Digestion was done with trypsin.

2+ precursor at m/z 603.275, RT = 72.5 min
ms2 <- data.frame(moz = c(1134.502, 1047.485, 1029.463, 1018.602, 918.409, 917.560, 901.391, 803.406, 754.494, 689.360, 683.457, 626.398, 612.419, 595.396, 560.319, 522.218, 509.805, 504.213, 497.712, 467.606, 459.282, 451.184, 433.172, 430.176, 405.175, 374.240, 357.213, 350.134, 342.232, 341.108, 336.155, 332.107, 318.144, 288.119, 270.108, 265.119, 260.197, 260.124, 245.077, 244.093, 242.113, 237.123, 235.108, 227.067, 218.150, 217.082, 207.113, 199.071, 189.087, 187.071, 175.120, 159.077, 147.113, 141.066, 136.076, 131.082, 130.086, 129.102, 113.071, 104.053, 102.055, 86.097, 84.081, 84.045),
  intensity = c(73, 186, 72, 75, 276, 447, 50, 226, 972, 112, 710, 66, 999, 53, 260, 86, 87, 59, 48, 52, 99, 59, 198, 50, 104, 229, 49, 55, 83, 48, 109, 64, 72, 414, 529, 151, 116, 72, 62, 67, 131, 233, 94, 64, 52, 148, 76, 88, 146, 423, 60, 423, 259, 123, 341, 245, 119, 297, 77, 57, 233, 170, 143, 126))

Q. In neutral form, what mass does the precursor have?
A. 1204.535 Da [(m/z − 1.00728) × 2].

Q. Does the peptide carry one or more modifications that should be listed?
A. Modifications to report: none.

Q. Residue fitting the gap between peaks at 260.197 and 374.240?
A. The peaks are 114.043 apart, matching asparagine (N) with residue mass 114.043.

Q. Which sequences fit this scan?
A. ASEDNEWNLK
Confidence in the match: firm
Lower-ranked matches: -

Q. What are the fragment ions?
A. immonium E-H2O (84.05), immonium K-NH3 (84.08), immonium L/I (86.10), immonium E (102.06), y1-H2O (129.10), y1-NH3 (130.09), a2 (131.08), b2-H2O (141.07), y1 (147.11), b2 (159.08), a3 (260.12), y2 (260.20), b3-H2O (270.11), b3 (288.12), int SED (332.11), y3-NH3 (357.21), y3 (374.24), y4 (560.32), y5 (689.36), y6 (803.41), y8-H2O (1029.46), y9 (1134.50)
Further peaks fit a co-eluting peptide: DATYAAPLRVK [z=2] - b2 (187.07), b4 (451.18), b5 (522.22), y5 (612.42), y6 (683.46), y7 (754.49), y8 (917.56), y9 (1018.60)